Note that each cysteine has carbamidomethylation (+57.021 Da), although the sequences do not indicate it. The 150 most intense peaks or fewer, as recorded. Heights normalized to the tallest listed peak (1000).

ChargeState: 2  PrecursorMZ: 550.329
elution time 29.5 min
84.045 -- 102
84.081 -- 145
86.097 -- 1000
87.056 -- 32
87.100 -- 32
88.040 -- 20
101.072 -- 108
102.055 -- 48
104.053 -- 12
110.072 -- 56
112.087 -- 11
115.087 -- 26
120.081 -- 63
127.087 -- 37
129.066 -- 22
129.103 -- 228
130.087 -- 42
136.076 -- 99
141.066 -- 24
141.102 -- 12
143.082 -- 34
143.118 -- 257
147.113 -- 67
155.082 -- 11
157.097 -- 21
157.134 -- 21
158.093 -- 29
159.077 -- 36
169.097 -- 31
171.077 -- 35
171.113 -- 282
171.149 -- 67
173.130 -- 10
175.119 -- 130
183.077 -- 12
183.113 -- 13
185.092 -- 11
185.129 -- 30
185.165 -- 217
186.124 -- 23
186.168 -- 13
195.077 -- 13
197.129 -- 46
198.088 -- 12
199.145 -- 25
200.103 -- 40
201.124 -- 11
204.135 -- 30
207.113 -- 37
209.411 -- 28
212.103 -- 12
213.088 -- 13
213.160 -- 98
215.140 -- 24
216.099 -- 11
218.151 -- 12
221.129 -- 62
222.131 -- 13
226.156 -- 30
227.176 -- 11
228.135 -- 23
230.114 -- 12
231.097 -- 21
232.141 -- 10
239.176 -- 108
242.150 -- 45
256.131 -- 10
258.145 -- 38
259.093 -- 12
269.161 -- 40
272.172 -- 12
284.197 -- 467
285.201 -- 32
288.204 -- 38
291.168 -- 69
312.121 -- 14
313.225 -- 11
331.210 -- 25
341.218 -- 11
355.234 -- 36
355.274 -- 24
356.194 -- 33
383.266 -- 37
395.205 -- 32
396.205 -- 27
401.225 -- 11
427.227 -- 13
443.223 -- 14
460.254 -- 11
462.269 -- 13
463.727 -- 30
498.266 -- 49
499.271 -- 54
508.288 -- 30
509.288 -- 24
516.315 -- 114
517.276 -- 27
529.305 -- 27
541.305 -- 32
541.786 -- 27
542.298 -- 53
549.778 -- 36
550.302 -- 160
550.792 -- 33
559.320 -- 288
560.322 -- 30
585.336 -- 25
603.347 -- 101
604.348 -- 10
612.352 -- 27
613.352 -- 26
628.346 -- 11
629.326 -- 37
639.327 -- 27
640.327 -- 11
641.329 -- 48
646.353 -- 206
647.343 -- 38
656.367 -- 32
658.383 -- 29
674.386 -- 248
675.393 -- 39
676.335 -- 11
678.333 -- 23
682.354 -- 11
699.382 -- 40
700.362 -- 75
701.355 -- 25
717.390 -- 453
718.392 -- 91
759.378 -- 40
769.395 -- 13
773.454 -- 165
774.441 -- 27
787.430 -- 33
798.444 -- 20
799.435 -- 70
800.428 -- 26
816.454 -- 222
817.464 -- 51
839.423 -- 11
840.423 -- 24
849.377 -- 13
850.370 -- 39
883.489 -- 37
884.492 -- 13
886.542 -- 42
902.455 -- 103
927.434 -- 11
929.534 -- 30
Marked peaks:
147.11: y1 +K
204.14: y2 +G
291.17: y3 +S
462.27: y4 +K[Carbamyl]
559.32: y5 +P
646.35: y6 +S
717.39: y7 +A
816.45: y8 +V
171.11: b2 +GL
284.20: b3 +L
383.27: b4 +V
129.10: y1-H2O
130.09: y1-NH3
186.12: y2-H2O
541.31: y5-H2O
542.30: y5-NH3
628.35: y6-H2O
629.33: y6-NH3
699.38: y7-H2O
700.36: y7-NH3
798.44: y8-H2O
799.44: y8-NH3
143.12: a2
355.27: a4
141.07: int AS-H2O
157.10: int SP-CO
159.08: int AS
185.09: int SP
185.17: int LV-CO
213.16: int LV
227.18: int LL
256.13: int ASP
258.15: int VAS
269.16: int PK[Carbamyl]
356.19: int SPK[Carbamyl]
427.23: int ASPK[Carbamyl]
443.22: int SPK[Carbamyl]S
84.08: immonium K-NH3
86.10: immonium L/I
87.10: immonium L/I isotope
186.17: int LV-CO isotope
285.20: b3 isotope
560.32: y5 isotope
718.39: y7 isotope
817.46: y8 isotope
Interpretation: GLLVASPK[Carbamyl]SGK, 90%
Modifications: carbamylation on K8
Formula: C48H86N14O15
Theoretical neutral mass: 1098.6397 Da
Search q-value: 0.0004
Measured neutral mass: 1098.643 Da
Order taken from the database: G1-L2

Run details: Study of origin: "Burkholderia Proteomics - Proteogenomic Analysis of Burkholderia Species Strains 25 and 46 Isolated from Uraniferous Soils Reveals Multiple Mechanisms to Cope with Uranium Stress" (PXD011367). The origin of the sample is Burkholderia sp. H5.7(2011). Sample details: strain: SRS-46; genome: SAMN08567954; material: cells; treatment: untreated (no uranium); dose: 0 µM uranium; time: 1 day; medium: 4 M medium with 0.04% yeast extract. Digestion protease: trypsin. Tandem mass spectra were obtained on Q Exactive.